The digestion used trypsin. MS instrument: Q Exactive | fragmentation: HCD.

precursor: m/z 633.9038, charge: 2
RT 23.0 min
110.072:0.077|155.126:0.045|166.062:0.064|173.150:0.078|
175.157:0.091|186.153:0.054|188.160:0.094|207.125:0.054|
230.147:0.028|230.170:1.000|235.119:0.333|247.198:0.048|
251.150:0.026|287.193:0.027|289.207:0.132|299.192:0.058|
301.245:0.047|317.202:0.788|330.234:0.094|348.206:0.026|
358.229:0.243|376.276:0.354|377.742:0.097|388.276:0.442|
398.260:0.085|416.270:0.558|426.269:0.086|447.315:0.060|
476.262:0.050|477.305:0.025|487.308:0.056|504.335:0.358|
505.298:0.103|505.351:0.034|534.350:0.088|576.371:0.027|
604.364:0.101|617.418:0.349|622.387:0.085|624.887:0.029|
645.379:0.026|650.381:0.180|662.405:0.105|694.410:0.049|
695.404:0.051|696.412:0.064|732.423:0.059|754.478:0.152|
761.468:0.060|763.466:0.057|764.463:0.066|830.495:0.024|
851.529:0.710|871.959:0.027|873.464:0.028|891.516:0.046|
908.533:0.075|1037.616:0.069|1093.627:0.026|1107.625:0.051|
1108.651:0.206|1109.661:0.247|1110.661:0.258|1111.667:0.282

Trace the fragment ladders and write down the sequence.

A precursor at m/z 633.9038 with charge 2+ means a neutral mass of 1265.793 Da.

Take water plus a proton (19.018) as the start and read the y series from the C-terminus:
y1 376.276: +357.258 = K(+229.16)
y2 504.335: +128.059 = Q
y3 617.418: +113.083 = L/I
y4 754.478: +137.060 = H
y5 851.529: +97.051 = P
From the final y ion to the whole peptide (MH+): 415.27 = a gap that fits S + V, after taking off the terminal +229.16 (order open)

Reading the b ions from the N-terminus, with a proton (1.007) as the start:
b1 317.202: +316.195 = S with the terminal +229.16
b2 416.270: +99.068 = V
b4 650.381: +234.111 = a gap that fits A + Y, or F + S, or H + P (order open)
b5 763.466: +113.085 = L/I
b6 891.516: +128.050 = Q
Spacing between the final b ion and MH+ minus water: 357.27 = K(+229.16)

The peptide (tmt)-SVPHLQK(tmt) is the match, with a theoretical mass of 1265.786 Da. Telling L from I takes more than these masses.

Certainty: 99%
Fragment matches:
imm H 110.072
internal PH-CO 207.125
cleaved tag 230.170
internal PH 235.119
internal HL 251.150
a1+ 289.207
b1+ 317.202
internal PHL 348.206
y1+ 376.276
y4++ 377.742
a2+ 388.276
b2-H2O+ 398.260
b2+ 416.270
y5++ 426.269
internal PHLQ 476.262
y2-NH3+ 487.308
y2+ 504.335
y3+ 617.418
a4+ 622.387
b4+ 650.381
y4+ 754.478
b5+ 763.466
y5+ 851.529
b6+ 891.516
Looks chimeric with: (tmt)-QFVQSAK(tmt) (2+, m/z 633.39): y2+ 447.315, b2+ 505.298, b3+ 604.364, y4+ 662.405, b4+ 732.423, y5+ 761.468